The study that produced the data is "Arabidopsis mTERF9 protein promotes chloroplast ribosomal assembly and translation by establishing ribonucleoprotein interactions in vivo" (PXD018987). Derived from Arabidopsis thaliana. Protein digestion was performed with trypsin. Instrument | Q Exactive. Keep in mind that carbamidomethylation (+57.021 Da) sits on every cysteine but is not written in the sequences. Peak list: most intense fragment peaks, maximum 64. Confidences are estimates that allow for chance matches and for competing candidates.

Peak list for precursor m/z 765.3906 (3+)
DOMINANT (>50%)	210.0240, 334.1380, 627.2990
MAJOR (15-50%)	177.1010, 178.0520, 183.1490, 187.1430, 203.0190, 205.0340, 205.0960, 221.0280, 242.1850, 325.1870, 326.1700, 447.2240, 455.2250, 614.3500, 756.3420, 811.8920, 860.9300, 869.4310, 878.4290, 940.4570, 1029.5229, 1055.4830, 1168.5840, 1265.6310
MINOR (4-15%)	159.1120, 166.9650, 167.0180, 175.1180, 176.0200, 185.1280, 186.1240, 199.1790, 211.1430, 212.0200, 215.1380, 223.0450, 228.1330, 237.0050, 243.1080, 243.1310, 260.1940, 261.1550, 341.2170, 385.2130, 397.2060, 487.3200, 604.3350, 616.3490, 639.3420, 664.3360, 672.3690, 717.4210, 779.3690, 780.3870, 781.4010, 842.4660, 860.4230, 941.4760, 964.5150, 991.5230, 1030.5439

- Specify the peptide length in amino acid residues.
  Residues: 20.

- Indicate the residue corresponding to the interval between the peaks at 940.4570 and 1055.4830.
  The gap amounts to 115.0260; the matching residue is aspartate (D) at residue mass 115.0269.

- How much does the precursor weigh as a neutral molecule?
  2293.150 Da = 3 × (m/z − 1.00728).

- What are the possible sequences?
  GFELKPPPYPLDALEPHMSR (99%)

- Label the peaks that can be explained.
  * 175.1180 = y1
* 627.2990 = y5
* 756.3420 = y6
* 869.4310 = y7
* 940.4570 = y8
* 1055.4830 = y9
* 1168.5840 = y10
* 1265.6310 = y11
* 811.8920 = y14 2+
* 860.4230 = y15 2+
* 205.0960 = b2
* 334.1380 = b3
* 447.2240 = b4
* 672.3690 = b6
* 385.2130 = b7 2+
* 1029.5229 = b9
* 177.1010 = a2
* 326.1700 = PLD internal
* 397.2060 = PLDA internal
* 455.2250 = PPPY internal
* 860.9300 = y15 2+ isotope

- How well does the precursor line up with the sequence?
  The deviation from the calculated m/z of 765.3928 is -2.9 ppm.

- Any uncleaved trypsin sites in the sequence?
  No, none.

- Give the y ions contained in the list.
  y1, y5, y6, y7, y8, y9, y10, y11, y14 and y15.